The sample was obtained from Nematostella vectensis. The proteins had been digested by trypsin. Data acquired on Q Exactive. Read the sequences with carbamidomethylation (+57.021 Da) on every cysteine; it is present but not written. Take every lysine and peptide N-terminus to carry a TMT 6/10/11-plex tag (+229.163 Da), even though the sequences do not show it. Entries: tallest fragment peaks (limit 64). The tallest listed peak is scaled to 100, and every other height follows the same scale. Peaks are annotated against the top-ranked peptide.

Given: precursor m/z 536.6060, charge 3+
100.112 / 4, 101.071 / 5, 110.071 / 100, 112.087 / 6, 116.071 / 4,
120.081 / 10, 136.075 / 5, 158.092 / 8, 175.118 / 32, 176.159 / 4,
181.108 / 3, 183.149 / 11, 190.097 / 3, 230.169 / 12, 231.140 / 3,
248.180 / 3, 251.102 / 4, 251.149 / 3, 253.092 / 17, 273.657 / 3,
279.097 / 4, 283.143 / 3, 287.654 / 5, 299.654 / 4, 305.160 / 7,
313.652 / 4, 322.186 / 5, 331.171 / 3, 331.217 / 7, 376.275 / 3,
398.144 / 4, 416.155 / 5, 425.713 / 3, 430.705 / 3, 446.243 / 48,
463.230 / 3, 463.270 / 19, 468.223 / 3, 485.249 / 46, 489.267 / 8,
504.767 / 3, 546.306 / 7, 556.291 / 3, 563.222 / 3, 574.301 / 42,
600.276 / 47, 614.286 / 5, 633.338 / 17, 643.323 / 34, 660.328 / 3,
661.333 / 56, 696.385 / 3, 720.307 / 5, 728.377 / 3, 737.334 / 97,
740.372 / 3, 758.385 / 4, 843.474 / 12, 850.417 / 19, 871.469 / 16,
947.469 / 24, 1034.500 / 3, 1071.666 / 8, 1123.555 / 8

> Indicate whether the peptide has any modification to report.
No reportable modification.

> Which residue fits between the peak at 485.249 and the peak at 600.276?
gap=115.027; residue=aspartate (D); residue mass=115.027

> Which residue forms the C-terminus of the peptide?
Arginine, symbol R.

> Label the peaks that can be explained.
101.071 imm(Q), 110.071 imm(H), 112.087 imm(R-17), 120.081 imm(F), 136.075 imm(Y), 158.092 y1-17, 175.118 y1, 230.169 cleaved tag, 251.102 int. DY-28, 251.149 int. LH, 253.092 int. HD, 279.097 int. DY, 305.160 y2-17, 322.186 y2, 331.217 b1, 416.155 int. HDY, 425.713 y6^2, 446.243 b2, 463.230 int. PLHD, 468.223 y3-17, 485.249 y3, 504.767 b7^2, 546.306 a3, 556.291 b3-18, 563.222 int. HDYF, 574.301 b3, 600.276 y4, 633.338 a4, 643.323 b4-18, 661.333 b4, 720.307 y5-17, 737.334 y5, 740.372 b5-18, 758.385 b5, 843.474 a6, 850.417 y6, 871.469 b6, 947.469 y7, 1034.500 y8, 1123.555 b8

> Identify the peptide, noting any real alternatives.
TDQSPLHDYFR
Confidence in the match: very high

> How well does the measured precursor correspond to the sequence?
Taking 536.6054 as the calculated m/z, the error equals +1.2 ppm.